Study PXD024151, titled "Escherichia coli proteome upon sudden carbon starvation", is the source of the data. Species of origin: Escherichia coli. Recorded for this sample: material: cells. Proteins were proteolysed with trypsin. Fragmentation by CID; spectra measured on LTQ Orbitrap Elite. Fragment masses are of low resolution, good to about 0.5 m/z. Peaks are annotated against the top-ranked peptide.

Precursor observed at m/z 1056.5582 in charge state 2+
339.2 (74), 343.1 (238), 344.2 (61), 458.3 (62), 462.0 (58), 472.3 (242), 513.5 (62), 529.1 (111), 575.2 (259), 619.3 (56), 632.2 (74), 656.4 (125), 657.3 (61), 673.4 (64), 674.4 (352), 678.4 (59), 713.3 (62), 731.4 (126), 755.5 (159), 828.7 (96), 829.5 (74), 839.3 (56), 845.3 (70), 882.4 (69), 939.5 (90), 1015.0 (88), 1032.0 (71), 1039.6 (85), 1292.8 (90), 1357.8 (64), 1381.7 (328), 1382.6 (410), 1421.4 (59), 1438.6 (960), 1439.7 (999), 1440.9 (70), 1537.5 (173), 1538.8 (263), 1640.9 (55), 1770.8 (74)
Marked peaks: 343.1 (y3 +PAR), 472.3 (y4 +E), 755.5 (y7 +GLL), 529.1 (y10(2+) +DAD), 1381.7 (y13 +PDL), 1438.6 (y14 +G), 1537.5 (y15 +V), 462.0 (b4), 575.2 (b5 +L), 674.4 (b6 +V), 731.4 (b7 +G), 828.7 (b8 +P), 1357.8 (b13), 1640.9 (b16 +GLL), 656.4 (b6-18), 713.3 (b7-18), 1039.6 (b10-17 or y10-17), 1439.7 (y14 M+1)
Matches:
1. VFQSLVGPDLDADGLLEPAR (high)
Mods: none
Elemental formula: C94H150N24O31
Calculated mass: 2111.0899 Da
Matched intensity: 69%
Bonds covered: 9 of 19
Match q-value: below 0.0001
Protein match: Ribosomal RNA small subunit methyltransferase J (rsmJ, P68568)
Position in protein: 189-208
Organism: Escherichia coli
Precursor neutral mass: 2111.102 Da